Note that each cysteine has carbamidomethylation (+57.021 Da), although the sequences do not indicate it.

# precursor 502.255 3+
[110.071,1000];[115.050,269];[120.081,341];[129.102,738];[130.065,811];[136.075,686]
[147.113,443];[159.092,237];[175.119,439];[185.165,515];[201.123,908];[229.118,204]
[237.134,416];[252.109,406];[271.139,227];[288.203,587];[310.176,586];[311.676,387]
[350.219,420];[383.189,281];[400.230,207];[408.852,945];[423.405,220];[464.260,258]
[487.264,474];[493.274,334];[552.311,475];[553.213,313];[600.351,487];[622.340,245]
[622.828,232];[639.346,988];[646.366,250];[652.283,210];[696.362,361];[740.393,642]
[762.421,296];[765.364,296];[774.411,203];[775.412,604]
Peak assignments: 147.113 y_1 +K; 310.176 y_2 +Y; 552.311 y_3 +K[GG]; 639.346 y_4 +S; 740.393 y_5 +T; 350.219 b_3 +IVH; 464.260 b_4 +N; 765.364 b_6 +WD; 383.189 b_6++; 129.102 y_1-H2O; 185.165 a_2; 553.213 int HNWD; 110.071 H immonium; 136.075 Y immonium; 159.092 W immonium
Peptide call: IVHNWDTSK[GG]YK
Probability: 99%
Elemental formula: C68H101N19O20 | Theoretical neutral mass: 1503.7470 Da | Share of listed intensity explained: 44% | Bonds covered: 7 of 10 | Protein match: Pleckstrin homology domain-containing family M member 3 (Plekhm3, Q8BM47) | Residues whose order the peaks leave open: I1-H3, W5-D6

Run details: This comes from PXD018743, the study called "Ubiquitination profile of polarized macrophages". Organism of origin: Mus musculus. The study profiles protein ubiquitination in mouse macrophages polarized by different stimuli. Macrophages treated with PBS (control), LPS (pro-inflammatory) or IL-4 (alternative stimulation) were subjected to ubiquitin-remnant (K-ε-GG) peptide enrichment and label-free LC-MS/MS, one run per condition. Recorded for this sample: material: macrophages; treatment: lipopolysaccharide; extract: K-ε-GG ubiquitin remnant peptide enrichment. Cleaved with trypsin. MS/MS on Q Exactive, fragmentation by HCD.